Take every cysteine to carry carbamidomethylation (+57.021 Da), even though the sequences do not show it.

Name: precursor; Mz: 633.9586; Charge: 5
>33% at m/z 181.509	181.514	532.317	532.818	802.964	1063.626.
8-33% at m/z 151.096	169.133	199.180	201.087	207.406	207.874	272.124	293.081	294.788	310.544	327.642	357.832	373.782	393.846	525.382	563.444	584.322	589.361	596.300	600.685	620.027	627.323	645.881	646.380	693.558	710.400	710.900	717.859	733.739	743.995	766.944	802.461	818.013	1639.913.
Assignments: a2 at 199.18, int. AEA at 272.12, y9^2 at 532.32, y9^2 iso1 at 532.82, y16^3 at 600.69, y5 at 627.32, y11^2 at 645.88, y11^2 iso1 at 646.38, y12^2 at 710.40, y12^2 iso1 at 710.90, y21^3 at 733.74, y13^2 at 766.94, y14^2 at 802.46, y14^2 iso1 at 802.96, y9 at 1063.63
Best candidate: ILQQLANSVAEAAGPVALENLPIILHVSER
Reliability: good, 90%
Alternative assignments: none
Mods: none; Formula: C141H237N39O43; Explained intensity: 47%; Backbone bonds with an ion: 8 of 29; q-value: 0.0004; From protein: Uncharacterized protein (CHLRE_12g528250v5, A0A2K3D4L8); Observed mass: 3164.757 Da; Order not fixed by the main ion series: I1-V9, A10-G14, P15-V16, N20-L21, P22-L25, H26-R30

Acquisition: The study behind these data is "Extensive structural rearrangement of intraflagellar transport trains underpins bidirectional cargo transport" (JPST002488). The sample comes from Chlamydomonas reinhardtii. Experimental condition: strain: CC-4422 (dhc1b-3, mt+); genotype: dhc1b-3 temperature-sensitive dynein-2 heavy chain mutant; material: cilia; treatment: 34 °C for 10 hours, in situ DSSO cross-linking; medium: Tris-acetate-phosphate (TAP); extract: DSSO cross-linked peptides, size exclusion chromatography fraction; fraction: SEC A4. Protease used: trypsin. Instrument used: Orbitrap Eclipse.